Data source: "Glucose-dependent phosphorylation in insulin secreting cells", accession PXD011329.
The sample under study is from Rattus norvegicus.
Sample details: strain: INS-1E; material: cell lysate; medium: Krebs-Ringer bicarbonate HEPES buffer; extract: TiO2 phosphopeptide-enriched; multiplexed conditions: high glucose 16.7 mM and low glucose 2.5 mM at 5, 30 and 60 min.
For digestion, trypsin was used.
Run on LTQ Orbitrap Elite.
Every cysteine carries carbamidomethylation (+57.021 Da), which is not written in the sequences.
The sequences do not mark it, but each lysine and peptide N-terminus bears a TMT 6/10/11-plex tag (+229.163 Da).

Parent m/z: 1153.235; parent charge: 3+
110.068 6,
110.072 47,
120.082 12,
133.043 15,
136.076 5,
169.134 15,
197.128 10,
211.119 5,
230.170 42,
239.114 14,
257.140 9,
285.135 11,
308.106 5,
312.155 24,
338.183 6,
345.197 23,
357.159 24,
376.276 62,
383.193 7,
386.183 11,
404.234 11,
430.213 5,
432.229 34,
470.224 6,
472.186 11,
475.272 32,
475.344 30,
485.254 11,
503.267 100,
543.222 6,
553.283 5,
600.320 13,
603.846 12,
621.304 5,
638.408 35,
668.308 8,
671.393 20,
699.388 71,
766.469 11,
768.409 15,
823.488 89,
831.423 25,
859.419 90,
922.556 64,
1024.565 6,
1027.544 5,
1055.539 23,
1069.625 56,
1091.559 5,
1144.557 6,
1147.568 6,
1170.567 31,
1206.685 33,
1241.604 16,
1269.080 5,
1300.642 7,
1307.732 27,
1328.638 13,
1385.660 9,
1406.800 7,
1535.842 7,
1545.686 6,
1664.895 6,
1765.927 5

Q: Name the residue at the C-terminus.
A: K (lysine).

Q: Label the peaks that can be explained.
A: 376.276 -> y1 +K, 475.344 -> y2 +V, 638.408 -> y3 +Y, 766.469 -> y4 +Q, 823.488 -> y5 +G, 922.556 -> y6 +V, 1069.625 -> y7 +F, 1206.685 -> y8 +H, 603.846 -> y8(2+), 1307.732 -> y9 +T, 1406.800 -> y10 +V, 1535.842 -> y11 +E, 1664.895 -> y12 +E, 1765.927 -> y13 +T, 1144.557 -> y18(2+), 345.197 -> b1 +D, 432.229 -> b2 +S, 503.267 -> b3 +A, 600.320 -> b4 +P, 699.388 -> b5 +V, 859.419 -> b6 +C, 1055.539 -> b8 +PV, 1170.567 -> b9 +D, 1241.604 -> b10 +A, 1328.638 -> b11 +S, 1385.660 -> b12 +G, 1545.686 -> b13 +C, 485.254 -> b3-H2O, 404.234 -> a2, 475.272 -> a3, 671.393 -> a5, 831.423 -> a6, 1027.544 -> a8, 1300.642 -> a11, 1147.568 -> precursor-NH3(3+), 169.134 -> internal PV-CO, 197.128 -> internal PV, 211.119 -> internal TH-CO, 239.114 -> internal TH, 257.140 -> internal HF-CO, 285.135 -> internal HF, 308.106 -> internal CF, 312.155 -> internal PVD, 338.183 -> internal VTH, 357.159 -> internal PVC, 383.193 -> internal PVDA, 386.183 -> internal THF, 470.224 -> internal PVDAS, 472.186 -> internal CPVD, 553.283 -> internal PVCPV, 668.308 -> internal PVCPVD, 110.072 -> imm(H), 120.082 -> imm(F), 133.043 -> imm(C(cam)), 136.076 -> imm(Y), 230.170 -> cleaved tag

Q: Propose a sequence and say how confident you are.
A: {"DSAPVCPVDASGCFTEEVTHFVGQYVK": "99%"}